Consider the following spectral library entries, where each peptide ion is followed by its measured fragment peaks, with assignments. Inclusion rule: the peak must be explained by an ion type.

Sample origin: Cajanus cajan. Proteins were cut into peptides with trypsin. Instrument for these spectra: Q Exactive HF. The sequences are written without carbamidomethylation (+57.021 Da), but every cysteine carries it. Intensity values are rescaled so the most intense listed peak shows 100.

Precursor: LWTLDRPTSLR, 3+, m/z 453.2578
158.093	6 y1-NH3
159.092	29 immonium W
175.119	29 y1
272.176	19 a2
288.203	4 y2
300.170	5 b2
365.221	39 y6++
479.277	21 y8++
486.270	9 internal TLDR
520.796	6 y9-H2O++
529.801	100 y9++
573.337	32 y5
613.838	16 y10-H2O++
622.841	45 y10++
712.410	6 y6-NH3
827.437	21 y7-NH3
940.524	5 y8-NH3
Confidence in the match: 0.99

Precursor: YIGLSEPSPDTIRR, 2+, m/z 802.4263
136.076	65 immonium Y
171.113	5 internal IG
175.119	64 y1
185.093	6 internal PS
199.071	6 internal SE-H2O
217.082	6 internal SE
249.160	100 a2
277.154	30 b2
334.176	64 b3
397.172	13 internal PSPD
462.258	5 y8-H2O++
462.750	6 y8-NH3++
471.262	79 y8++
528.326	14 y4-NH3
545.353	62 y4
579.299	12 y10++
635.840	5 y11++
643.349	6 y5-NH3
663.337	6 b6
664.351	34 y12++
720.893	16 y13++
740.409	7 y6-NH3
757.432	11 y6
793.421	21 p-H2O++
923.506	19 y8-H2O
924.492	67 y8-NH3
941.518	47 y8
1053.536	5 y9-NH3
1059.497	6 b10
1139.571	6 y10-H2O
1140.565	29 y10-NH3
1157.589	10 y10
1158.588	13 y10 13C
1310.669	19 y12-NH3
1327.690	15 y12
1429.730	18 b13
Confidence in the match: 0.99

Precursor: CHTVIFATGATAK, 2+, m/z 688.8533
130.086	6 y1-NH3
133.043	4 a1
147.113	15 y1
173.092	4 internal AT
201.123	4 y2-NH3
212.103	4 internal ATG-H2O
218.150	5 y2
230.114	6 internal ATG
239.115	3 internal HT
270.102	5 a2
280.087	3 b2-H2O
298.097	100 b2
319.198	15 y3
381.134	16 b3-H2O
399.145	26 b3
447.255	13 y5
480.203	12 b4-H2O
498.214	10 b4
548.303	18 y6
593.286	4 b5-H2O
599.833	10 y12-H2O++
611.300	6 b5
619.342	15 y7
679.853	5 p-H2O++
758.360	4 b6
766.410	26 y8
829.404	4 b7
861.487	3 y9-H2O
879.493	27 y9
978.557	19 y10
1061.599	5 y11-H2O
1079.610	26 y11
Confidence in the match: 0.99

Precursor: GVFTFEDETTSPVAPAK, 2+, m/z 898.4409
130.086	5 y1-NH3
141.102	6 internal AP-CO
147.113	18 y1
157.097	10 b2
169.097	13 internal AP
169.133	4 internal PV-CO
197.128	6 internal PV
200.139	4 y2-H2O
218.150	15 y2
221.128	33 internal FT-CO
231.113	24 internal FT-H2O
240.134	4 internal APA
245.076	6 internal ED
249.123	39 internal FT
268.165	7 internal PVA
277.118	11 internal FE
297.191	7 y3-H2O
304.165	17 b3
315.202	100 y3
346.123	3 internal DET
355.197	3 internal SPVA
368.228	4 y4-H2O
386.239	48 y4
387.202	23 b4-H2O
392.145	7 internal FED
405.213	15 b4
493.192	5 internal TFED
525.233	2 internal FTFE
534.269	6 b5-H2O
582.361	58 y6
663.311	3 b6-H2O
669.392	24 y7
770.442	20 y8
871.489	22 y9
982.520	5 y10-H2O
1000.530	20 y10
1115.557	39 y11
1226.596	8 y12-H2O
1244.601	33 y12
1391.670	25 y13
1492.710	9 y14
Confidence in the match: 0.99